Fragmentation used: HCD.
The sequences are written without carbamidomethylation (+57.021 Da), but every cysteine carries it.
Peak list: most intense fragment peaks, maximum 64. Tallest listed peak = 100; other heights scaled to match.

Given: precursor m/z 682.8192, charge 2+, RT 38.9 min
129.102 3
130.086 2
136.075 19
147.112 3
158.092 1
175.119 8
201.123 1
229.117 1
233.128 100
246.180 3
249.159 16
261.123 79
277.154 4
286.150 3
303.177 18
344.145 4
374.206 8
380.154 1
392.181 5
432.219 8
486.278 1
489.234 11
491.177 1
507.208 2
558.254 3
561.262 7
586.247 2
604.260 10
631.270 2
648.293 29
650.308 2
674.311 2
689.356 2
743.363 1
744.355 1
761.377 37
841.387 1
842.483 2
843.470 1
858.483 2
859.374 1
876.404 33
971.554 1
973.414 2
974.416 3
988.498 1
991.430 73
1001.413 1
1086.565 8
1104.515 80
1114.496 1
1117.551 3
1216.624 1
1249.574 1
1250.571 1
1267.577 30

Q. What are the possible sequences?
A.
* PYIDDLSEEQR	99%

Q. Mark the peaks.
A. 175.12 -> y1 | 303.18 -> y2 | 432.22 -> y3 | 561.26 -> y4 | 648.29 -> y5 | 761.38 -> y6 | 876.40 -> y7 | 991.43 -> y8 | 1104.52 -> y9 | 1267.58 -> y10 | 261.12 -> b2 | 374.21 -> b3 | 489.23 -> b4 | 604.26 -> b5 | 158.09 -> y1-NH3 | 286.15 -> y2-NH3 | 631.27 -> y5-NH3 | 743.36 -> y6-H2O | 744.36 -> y6-NH3 | 859.37 -> y7-NH3 | 973.41 -> y8-H2O | 1249.57 -> y10-H2O | 586.25 -> b5-H2O | 233.13 -> a2 | 674.31 -> parent-NH3^2+ | 201.12 -> internal LS | 229.12 -> internal ID | 344.15 -> internal IDD | 507.21 -> internal YIDD | 136.08 -> imm. Y | 1250.57 -> y10-H2O 13C
Further peaks fit a co-eluting peptide: YIDITRPEEVK (2+, m/z 681.87): 147.11 -> y1 | 246.18 -> y2 | 277.15 -> b2 | 392.18 -> b3 | 971.55 -> y8 | 1117.55 -> b9 | 1216.62 -> b10